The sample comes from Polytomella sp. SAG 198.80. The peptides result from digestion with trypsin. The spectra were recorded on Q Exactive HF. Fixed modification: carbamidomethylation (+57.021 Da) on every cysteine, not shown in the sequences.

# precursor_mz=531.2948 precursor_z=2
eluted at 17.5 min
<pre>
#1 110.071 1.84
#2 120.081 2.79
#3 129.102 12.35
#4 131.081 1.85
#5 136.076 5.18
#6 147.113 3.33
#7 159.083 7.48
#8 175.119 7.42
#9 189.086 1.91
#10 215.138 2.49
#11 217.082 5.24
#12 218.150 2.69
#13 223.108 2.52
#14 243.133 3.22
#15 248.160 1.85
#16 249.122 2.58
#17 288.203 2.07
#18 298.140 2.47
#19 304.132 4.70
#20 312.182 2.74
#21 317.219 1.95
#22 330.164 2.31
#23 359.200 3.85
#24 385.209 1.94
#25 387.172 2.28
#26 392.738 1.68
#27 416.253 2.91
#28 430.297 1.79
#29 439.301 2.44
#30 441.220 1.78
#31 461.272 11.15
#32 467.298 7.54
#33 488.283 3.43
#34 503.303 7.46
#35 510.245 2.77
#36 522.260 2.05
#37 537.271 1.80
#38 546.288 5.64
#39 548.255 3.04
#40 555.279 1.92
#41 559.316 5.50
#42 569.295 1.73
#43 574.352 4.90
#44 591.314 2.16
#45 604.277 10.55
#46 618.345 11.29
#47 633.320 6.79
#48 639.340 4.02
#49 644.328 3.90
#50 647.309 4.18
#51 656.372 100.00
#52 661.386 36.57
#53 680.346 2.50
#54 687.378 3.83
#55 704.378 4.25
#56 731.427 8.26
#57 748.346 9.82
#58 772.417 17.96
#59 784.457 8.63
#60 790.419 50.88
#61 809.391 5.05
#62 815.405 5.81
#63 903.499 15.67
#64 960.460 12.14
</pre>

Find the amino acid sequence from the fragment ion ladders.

The 2+ precursor ion, m/z 531.2948, has neutral mass 1060.575 Da.

For the y series, read from the C-terminus and start from water plus a proton (19.018):
y1 147.113: +128.095 = K
y2 218.150: +71.037 = A
y3 317.219: +99.069 = V
y5 461.272: +144.053 = a gap consistent with G + S
y6 574.352: +113.080 = L/I
y7 661.386: +87.034 = S
y8 790.419: +129.033 = E
y9 903.499: +113.080 = L/I
Step from the final y ion to the whole peptide (MH+): 158.08 = a gap consistent with A + S, or G + T

Putting the steps together: <gap 158.08>LESL<gap 144.053>VAK. This is not a full sequence. Mass does not tell L from I, so L stands for either.

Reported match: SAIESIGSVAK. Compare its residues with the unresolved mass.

158.08 = SA (calculated 158.069)
144.053 = GS (calculated 144.053)
Total: 1060.576 Da calculated, 1060.575 Da from the precursor.

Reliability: 99%
Ion assignments: y8 = 790.419, y7 = 661.386, y8-H2O = 772.417, y9 = 903.499, y1-H2O = 129.102, y5 = 461.272, y6 = 574.352, y1 = 147.113, y2 = 218.150, internal IES = 330.164, y3 = 317.219, a2 = 131.081